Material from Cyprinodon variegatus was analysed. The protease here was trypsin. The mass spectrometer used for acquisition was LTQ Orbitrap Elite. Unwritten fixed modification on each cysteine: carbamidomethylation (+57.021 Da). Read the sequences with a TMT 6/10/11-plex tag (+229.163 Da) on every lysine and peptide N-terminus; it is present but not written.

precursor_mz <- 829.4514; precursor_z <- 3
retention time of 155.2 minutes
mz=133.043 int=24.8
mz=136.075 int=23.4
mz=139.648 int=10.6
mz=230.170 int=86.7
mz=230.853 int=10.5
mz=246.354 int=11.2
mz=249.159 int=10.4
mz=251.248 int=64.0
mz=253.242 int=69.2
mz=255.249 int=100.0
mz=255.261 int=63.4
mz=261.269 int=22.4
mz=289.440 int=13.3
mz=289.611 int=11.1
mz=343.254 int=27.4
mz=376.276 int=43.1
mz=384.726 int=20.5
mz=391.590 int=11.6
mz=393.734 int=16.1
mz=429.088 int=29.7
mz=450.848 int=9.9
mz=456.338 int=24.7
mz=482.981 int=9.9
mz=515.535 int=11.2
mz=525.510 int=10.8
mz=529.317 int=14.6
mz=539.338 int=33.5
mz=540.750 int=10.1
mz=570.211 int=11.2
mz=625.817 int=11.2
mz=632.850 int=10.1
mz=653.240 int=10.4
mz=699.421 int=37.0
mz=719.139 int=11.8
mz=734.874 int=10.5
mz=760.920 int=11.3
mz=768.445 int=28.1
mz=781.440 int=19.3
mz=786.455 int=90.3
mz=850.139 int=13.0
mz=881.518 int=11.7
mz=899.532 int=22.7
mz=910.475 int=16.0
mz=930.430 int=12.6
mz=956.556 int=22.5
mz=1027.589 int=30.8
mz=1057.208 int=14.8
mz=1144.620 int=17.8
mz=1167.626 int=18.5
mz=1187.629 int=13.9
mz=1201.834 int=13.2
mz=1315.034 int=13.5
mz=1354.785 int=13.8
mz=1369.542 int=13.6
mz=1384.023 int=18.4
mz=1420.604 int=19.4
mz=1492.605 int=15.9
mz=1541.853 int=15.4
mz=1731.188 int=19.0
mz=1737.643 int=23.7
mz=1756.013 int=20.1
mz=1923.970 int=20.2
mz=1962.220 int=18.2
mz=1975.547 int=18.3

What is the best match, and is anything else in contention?
IINESIGACLYLENQYK
Assignment confidence: 0.99

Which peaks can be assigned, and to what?
imm. C(cam) 133.04
imm. Y 136.08
whole tag 230.17
b_1 343.25
y_1 376.28
b_2 456.34
y_2 539.34
b_4 699.42
b_5-H2O 768.45
y_4 781.44
b_5 786.46
b_6-H2O 881.52
b_6 899.53
y_5 910.48
b_7 956.56
b_8 1027.59
b_9 1187.63

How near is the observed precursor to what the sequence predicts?
Theoretical m/z 829.4504; mass error +1.3 ppm.

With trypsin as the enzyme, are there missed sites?
Missed sites: 0.